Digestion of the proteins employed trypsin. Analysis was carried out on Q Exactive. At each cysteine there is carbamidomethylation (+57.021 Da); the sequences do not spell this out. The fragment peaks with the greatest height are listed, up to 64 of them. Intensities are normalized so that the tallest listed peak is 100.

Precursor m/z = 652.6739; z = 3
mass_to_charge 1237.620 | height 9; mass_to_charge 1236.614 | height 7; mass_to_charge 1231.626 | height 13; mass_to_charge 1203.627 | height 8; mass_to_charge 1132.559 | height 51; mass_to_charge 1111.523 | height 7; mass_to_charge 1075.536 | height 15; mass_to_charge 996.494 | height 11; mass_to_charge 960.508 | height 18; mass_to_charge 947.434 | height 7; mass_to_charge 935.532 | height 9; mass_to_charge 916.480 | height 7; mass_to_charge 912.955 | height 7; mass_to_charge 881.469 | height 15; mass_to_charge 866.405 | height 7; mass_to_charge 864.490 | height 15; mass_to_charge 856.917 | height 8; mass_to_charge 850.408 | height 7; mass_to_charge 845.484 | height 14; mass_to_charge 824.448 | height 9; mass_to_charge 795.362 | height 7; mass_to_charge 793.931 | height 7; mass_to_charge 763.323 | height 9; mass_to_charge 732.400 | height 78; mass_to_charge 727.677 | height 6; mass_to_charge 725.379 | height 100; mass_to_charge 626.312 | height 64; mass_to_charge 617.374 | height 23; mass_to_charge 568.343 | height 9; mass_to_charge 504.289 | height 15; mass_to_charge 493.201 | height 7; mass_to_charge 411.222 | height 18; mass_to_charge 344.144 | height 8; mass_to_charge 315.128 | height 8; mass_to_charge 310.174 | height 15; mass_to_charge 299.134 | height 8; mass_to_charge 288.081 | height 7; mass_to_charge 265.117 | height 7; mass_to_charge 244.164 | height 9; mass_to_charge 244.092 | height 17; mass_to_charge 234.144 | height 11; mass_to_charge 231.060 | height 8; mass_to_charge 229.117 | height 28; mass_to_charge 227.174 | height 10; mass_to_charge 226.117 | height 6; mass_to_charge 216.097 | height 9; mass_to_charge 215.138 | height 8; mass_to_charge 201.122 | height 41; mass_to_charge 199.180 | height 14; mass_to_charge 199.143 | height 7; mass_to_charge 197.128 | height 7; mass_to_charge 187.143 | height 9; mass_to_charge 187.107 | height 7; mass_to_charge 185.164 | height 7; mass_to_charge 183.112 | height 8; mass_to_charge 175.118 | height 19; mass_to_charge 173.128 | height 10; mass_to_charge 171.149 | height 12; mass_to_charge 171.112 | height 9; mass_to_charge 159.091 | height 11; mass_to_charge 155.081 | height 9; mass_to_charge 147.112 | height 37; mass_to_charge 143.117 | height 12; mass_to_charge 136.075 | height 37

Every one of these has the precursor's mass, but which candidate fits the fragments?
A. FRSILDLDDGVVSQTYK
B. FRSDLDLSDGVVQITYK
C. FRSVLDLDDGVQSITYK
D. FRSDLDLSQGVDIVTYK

Option A.

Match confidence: confident, 99%
Labelled peaks: y1 at 147.112, y2 at 310.174, y3 at 411.222, y5 at 626.312, y6 at 725.379, y7 at 824.448, y8 at 881.469, y9 at 996.494, y10 at 1111.523, b4 at 504.289, b5 at 617.374, b6 at 732.400, b7 at 845.484, b8 at 960.508, b9 at 1075.536, b10 at 1132.559, b11 at 1231.626, a11 at 1203.627, int VV-CO at 171.149, int SI-CO at 173.128, int SI-H2O at 183.112, int VS at 187.107, int VV at 199.143, int IL-CO at 199.180, int SI at 201.122, int SQ at 216.097, int IL at 227.174, int LD at 229.117, int DD at 231.060, int TY at 265.117, int DDG at 288.081, int DLD at 344.144, imm(Y) at 136.075